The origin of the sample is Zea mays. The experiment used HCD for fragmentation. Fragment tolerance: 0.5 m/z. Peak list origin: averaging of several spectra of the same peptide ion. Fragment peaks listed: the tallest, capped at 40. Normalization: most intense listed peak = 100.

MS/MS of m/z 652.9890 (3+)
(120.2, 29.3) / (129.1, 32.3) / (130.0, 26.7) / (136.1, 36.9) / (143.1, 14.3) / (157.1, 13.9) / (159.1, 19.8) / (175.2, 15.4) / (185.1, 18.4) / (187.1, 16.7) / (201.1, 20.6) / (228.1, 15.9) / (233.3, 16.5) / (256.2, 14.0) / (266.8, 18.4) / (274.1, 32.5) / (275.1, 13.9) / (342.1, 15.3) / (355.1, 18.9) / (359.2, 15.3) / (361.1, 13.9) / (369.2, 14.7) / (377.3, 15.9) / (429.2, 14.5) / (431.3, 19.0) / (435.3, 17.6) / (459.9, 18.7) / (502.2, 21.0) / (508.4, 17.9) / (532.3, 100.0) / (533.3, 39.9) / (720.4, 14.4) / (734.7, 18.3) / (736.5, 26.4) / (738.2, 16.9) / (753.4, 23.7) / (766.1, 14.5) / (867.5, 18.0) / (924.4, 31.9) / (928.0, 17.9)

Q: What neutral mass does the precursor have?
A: 1955.945 Da [(m/z − 1.00728) × 3].

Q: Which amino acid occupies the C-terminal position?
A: Residue: arginine (R).

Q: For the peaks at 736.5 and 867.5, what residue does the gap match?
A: The residue mass of methionine (M) is 131.0, which matches the gap of 131.0.

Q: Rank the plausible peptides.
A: ASDLDIASIFGMGFPPYR 0.99

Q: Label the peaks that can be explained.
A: 120.2 (immonium F) | 136.1 (immonium Y) | 157.1 (y1-H2O) | 159.1 (b2) | 175.2 (y1) | 256.2 (b3-H2O) | 266.8 (y4^2+) | 274.1 (b3) | 369.2 (b4-H2O) | 435.3 (y3) | 502.2 (b5) | 508.4 (b10-H2O^2+) | 532.3 (y4) | 533.3 (y4 isotope) | 736.5 (y6) | 867.5 (y7) | 924.4 (y8)

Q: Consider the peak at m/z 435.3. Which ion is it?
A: Ion: y3. m/z: 435.3. Corresponds to the last 3 residues (PYR), charge 1+.